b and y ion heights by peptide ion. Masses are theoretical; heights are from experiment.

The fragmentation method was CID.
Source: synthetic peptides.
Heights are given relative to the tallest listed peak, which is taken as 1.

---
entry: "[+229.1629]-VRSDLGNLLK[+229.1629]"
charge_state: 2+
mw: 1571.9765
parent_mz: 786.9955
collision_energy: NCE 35
MZ: [329.239, 376.276, 443.800, 485.340, 486.277, 489.360, 542.819, 544.829, 572.372, 599.361, 602.444, 622.880, 687.399, 716.487, 773.508, 800.483, 857.504, 886.592, 971.547, 1001.619, 1084.631, 1088.651, 1197.715, 1244.752]
y: [0.050, 0.760, 0.020, 0.080, 0.070, 0.170, 0.060, 0.020, 0.030, 0.060, 0.100, 0.030, 1.000, 0.050, 0.110, 0.040, 0.030, 0.960, 0.100, 0.060, 0.110, 0.150, 0.280, 0.020]
label: ["b1", "y1", "y6++", "b2", "b7++", "y2", "b8++", "y8++", "b3", "b9++", "y3", "y9++", "b4", "y4", "y5", "b5", "b6", "y6", "b7", "y7", "b8", "y8", "b9", "y9"]

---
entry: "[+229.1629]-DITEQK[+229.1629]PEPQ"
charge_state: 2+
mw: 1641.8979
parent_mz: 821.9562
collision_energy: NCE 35
MZ: [244.129, 345.197, 458.281, 470.225, 559.329, 587.348, 635.874, 649.861, 688.371, 700.395, 748.922, 827.482, 955.541, 1084.584, 1173.688, 1185.631, 1298.715, 1399.783]
y: [0.030, 0.110, 0.050, 0.020, 0.040, 0.330, 0.060, 0.020, 0.120, 1.000, 0.210, 0.020, 0.050, 0.030, 0.160, 0.060, 0.060, 0.050]
label: ["y2", "b1", "b2", "y4", "b3", "b6++", "b7++", "y9++", "b4", "b8++", "b9++", "y5", "y6", "y7", "b6", "y8", "y9", "b8"]

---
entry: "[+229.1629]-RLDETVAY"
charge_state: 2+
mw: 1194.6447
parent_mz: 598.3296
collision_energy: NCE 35
MZ: [182.081, 253.118, 352.187, 372.216, 386.271, 422.740, 472.274, 499.355, 507.793, 582.277, 614.382, 743.425, 810.388, 844.473, 943.541, 1014.578]
y: [0.070, 0.110, 0.020, 0.160, 0.030, 0.270, 0.860, 0.070, 1.000, 0.050, 0.200, 0.030, 0.020, 0.060, 0.220, 0.130]
label: ["y1", "y2", "y3", "b4++", "b1", "b5++", "b6++", "b2", "b7++", "y5", "b3", "b4", "y7", "b5", "b6", "b7"]

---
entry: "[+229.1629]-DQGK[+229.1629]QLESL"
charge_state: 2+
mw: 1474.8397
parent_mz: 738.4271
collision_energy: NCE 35
MZ: [345.197, 444.271, 473.256, 473.792, 508.300, 530.277, 564.843, 589.319, 629.364, 672.880, 887.535, 946.577, 1003.599, 1015.594, 1131.657, 1257.720]
y: [0.200, 0.090, 0.050, 0.010, 0.260, 0.020, 0.330, 0.010, 1.000, 0.360, 0.030, 0.020, 0.130, 0.030, 0.170, 0.010]
label: ["b1", "b4++", "b2", "y6++", "b5++", "b3", "b6++", "y5", "b7++", "b8++", "b4", "y6", "y7", "b5", "y8", "b7"]

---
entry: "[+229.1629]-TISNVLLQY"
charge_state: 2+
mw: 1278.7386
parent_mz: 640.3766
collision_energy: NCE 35
MZ: [310.140, 423.224, 444.302, 531.334, 536.308, 645.377, 744.445, 857.529, 970.613]
y: [0.308, 0.180, 0.026, 0.026, 0.154, 0.026, 0.462, 1.000, 0.949]
label: ["y2", "y3", "b2", "b3", "y4", "b4", "b5", "b6", "b7"]

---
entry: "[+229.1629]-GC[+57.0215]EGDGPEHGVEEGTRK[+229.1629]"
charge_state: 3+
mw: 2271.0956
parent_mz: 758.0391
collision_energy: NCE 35
MZ: [287.192, 345.727, 376.276, 410.248, 447.222, 532.377, 552.814, 576.265, 584.748, 613.259, 621.344, 633.286, 662.793, 685.865, 690.446, 734.391, 748.313, 762.902, 791.836, 805.335, 819.489, 820.416, 848.926, 913.448, 948.531, 993.463, 1031.430, 1047.600, 1104.621, 1168.489, 1241.680, 1370.723, 1453.622, 1524.797, 1582.664]
y: [0.036, 0.145, 0.133, 0.133, 0.048, 0.012, 0.084, 0.169, 0.096, 0.217, 0.795, 0.072, 0.337, 0.108, 0.193, 0.145, 1.000, 0.289, 0.036, 0.145, 0.072, 0.096, 0.145, 0.108, 0.169, 0.048, 0.205, 0.024, 0.133, 0.060, 0.036, 0.024, 0.024, 0.024, 0.048]
label: ["b1", "y4++", "y1", "y5++", "b2", "y2", "y8++", "b3", "b9++", "b10++", "y9++", "b4", "b11++", "y10++", "y4", "y11++", "b5", "y12++", "b13++", "b6", "y5", "y13++", "y14++", "y15++", "y6", "y16++", "b8", "y7", "y8", "b9", "y9", "y10", "b12", "y12", "b13"]

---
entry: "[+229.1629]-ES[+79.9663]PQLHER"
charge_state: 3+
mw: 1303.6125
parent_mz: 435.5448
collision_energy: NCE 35
MZ: [175.119, 221.114, 277.656, 304.162, 341.685, 359.213, 390.212, 441.220, 473.711, 501.236, 526.211, 554.305, 565.758, 623.264, 682.363, 751.323, 864.407]
y: [0.120, 0.110, 0.130, 0.100, 0.020, 0.030, 1.000, 0.160, 0.040, 0.050, 0.190, 0.250, 0.110, 0.010, 0.020, 0.110, 0.030]
label: ["y1", "y3++", "y4++", "y2", "y5++", "b1", "y6++", "y3", "y7++", "b6++", "b2", "y4", "b7++", "b3", "y5", "b4", "b5"]

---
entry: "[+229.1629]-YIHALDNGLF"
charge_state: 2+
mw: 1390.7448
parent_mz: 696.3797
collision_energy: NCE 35
MZ: [393.234, 414.252, 471.766, 500.267, 506.318, 528.787, 557.298, 613.840, 643.377, 678.346, 714.414, 749.383, 827.498, 886.442, 942.525]
y: [0.010, 0.020, 0.060, 0.040, 0.040, 0.090, 0.570, 1.000, 0.060, 0.030, 0.040, 0.010, 0.060, 0.010, 0.050]
label: ["b1", "b5++", "b6++", "y9++", "b2", "b7++", "b8++", "b9++", "b3", "y6", "b4", "y7", "b5", "y8", "b6"]

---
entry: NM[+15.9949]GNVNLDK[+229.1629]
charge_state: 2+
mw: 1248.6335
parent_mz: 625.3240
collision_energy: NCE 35
MZ: [262.086, 319.107, 376.276, 409.253, 433.150, 466.274, 491.303, 494.785, 532.218, 568.303, 604.387, 646.261, 718.430, 759.345, 817.498, 874.372, 931.541, 988.562]
y: [0.140, 0.030, 0.440, 0.010, 0.160, 0.010, 0.770, 0.120, 0.430, 0.180, 0.460, 0.100, 1.000, 0.150, 0.250, 0.100, 0.090, 0.410]
label: ["b2", "b3", "y1", "y5++", "b4", "y6++", "y2", "y7++", "b5", "y8++", "y3", "b6", "y4", "b7", "y5", "b8", "y6", "y7"]

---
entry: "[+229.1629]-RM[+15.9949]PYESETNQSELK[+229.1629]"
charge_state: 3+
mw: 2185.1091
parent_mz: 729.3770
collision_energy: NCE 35
MZ: [376.276, 489.360, 569.774, 618.402, 677.319, 697.354, 705.434, 741.348, 784.864, 849.386, 905.928, 1048.584]
y: [0.428, 0.571, 0.143, 0.286, 0.428, 1.000, 0.714, 0.143, 0.143, 0.428, 0.143, 0.143]
label: ["y1", "y2", "b7++", "y3", "b9++", "y10++", "y4", "b10++", "b11++", "b12++", "b13++", "y7"]

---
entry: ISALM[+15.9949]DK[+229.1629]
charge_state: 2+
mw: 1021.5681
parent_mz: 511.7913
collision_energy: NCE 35
MZ: [201.123, 272.160, 376.276, 385.245, 411.733, 455.249, 491.303, 532.280, 638.338, 647.307, 751.422, 822.459, 909.491]
y: [0.100, 0.390, 0.990, 0.280, 1.000, 0.590, 0.820, 0.160, 0.890, 0.220, 0.230, 0.130, 0.050]
label: ["b2", "b3", "y1", "b4", "y5++", "y6++", "y2", "b5", "y3", "b6", "y4", "y5", "y6"]

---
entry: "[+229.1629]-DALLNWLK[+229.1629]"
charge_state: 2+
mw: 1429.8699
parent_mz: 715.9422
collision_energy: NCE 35
MZ: [345.197, 376.276, 416.234, 489.360, 529.318, 642.402, 675.439, 756.445, 789.482, 902.566, 942.525, 1015.650, 1055.609, 1086.687]
y: [0.550, 1.000, 0.600, 0.725, 0.900, 0.650, 0.550, 0.525, 0.775, 0.675, 0.425, 0.225, 0.325, 0.300]
label: ["b1", "y1", "b2", "y2", "b3", "b4", "y3", "b5", "y4", "y5", "b6", "y6", "b7", "y7"]

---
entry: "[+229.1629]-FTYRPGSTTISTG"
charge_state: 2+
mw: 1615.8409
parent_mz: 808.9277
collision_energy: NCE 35
MZ: [377.239, 476.266, 478.251, 519.782, 570.306, 579.298, 620.812, 641.350, 666.330, 677.372, 720.888, 723.352, 771.412, 797.451, 820.405, 951.525, 976.506, 1038.557, 1139.605, 1240.652, 1353.736, 1440.768]
y: [0.150, 0.030, 0.130, 0.040, 0.060, 0.060, 0.620, 0.230, 0.020, 0.740, 1.000, 0.020, 0.290, 0.170, 0.090, 0.020, 0.100, 0.020, 0.160, 0.420, 0.110, 0.050]
label: ["b1", "b6++", "y5", "b7++", "b8++", "y6", "y12++", "b3", "y7", "b10++", "b11++", "y8", "b12++", "b4", "y9", "b6", "y10", "b7", "b8", "b9", "b10", "b11"]